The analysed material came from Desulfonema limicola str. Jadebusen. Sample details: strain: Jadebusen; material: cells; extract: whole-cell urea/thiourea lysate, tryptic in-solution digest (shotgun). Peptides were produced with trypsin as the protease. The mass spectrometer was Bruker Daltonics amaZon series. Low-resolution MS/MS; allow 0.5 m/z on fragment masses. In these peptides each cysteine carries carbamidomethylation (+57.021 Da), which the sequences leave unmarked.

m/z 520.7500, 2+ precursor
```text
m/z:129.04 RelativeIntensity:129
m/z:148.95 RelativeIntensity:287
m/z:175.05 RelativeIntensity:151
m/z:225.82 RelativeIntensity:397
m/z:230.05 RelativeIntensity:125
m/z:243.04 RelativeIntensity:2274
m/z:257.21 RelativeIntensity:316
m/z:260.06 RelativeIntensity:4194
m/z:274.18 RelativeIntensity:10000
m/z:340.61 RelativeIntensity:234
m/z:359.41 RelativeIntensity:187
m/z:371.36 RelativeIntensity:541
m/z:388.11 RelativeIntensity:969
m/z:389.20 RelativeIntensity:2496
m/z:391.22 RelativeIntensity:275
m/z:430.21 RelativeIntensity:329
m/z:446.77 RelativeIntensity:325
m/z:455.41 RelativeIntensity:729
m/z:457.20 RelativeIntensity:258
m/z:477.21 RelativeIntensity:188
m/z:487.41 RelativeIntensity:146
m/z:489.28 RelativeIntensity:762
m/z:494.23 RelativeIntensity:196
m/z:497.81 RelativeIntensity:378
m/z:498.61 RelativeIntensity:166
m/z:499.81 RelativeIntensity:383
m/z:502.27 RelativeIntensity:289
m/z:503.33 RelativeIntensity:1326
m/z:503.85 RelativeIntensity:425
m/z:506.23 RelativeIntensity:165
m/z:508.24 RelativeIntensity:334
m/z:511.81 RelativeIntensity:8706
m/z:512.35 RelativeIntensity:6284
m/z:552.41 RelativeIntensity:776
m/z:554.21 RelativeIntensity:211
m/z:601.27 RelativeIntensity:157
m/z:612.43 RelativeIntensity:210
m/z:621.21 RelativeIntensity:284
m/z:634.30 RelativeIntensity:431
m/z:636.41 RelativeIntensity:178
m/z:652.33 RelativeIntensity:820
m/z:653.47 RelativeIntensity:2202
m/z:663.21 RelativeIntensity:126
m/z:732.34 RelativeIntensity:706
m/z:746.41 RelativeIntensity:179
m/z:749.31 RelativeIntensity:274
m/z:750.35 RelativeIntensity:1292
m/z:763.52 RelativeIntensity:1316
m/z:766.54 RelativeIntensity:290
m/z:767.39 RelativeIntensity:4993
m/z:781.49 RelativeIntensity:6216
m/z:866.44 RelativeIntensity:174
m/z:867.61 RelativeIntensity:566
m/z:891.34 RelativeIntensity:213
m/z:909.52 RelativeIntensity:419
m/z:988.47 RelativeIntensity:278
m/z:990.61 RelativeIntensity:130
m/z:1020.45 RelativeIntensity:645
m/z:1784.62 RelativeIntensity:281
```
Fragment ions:
243.04  b2-NH3
257.21  y2-NH3
260.06  b2
274.18  y2
388.11  b3
389.20  y3
391.22  y6(2+)
455.41  y7(2+)
489.28  b4
511.81  precursor-H2O(2+)
552.41  y4
634.30  b5-H2O
652.33  b5
653.47  y5
749.31  b6-H2O
750.35  b6-NH3
763.52  y6-H2O
767.39  b6
781.49  y6
866.44  b7
891.34  y7-H2O
909.52  y7
Rank 1: MQQTYDVR (very high, 99%)
Modified residues: none; Theoretical neutral mass: 1039.4757 Da; Matched intensity: 74%; Cleavages seen: 7 of 7; Protein: Phospho-2-dehydro-3-deoxyheptonate aldolase (aroF3, A0A975BA40); Precursor neutral mass: 1039.485 Da; Order not fixed by the main ion series: none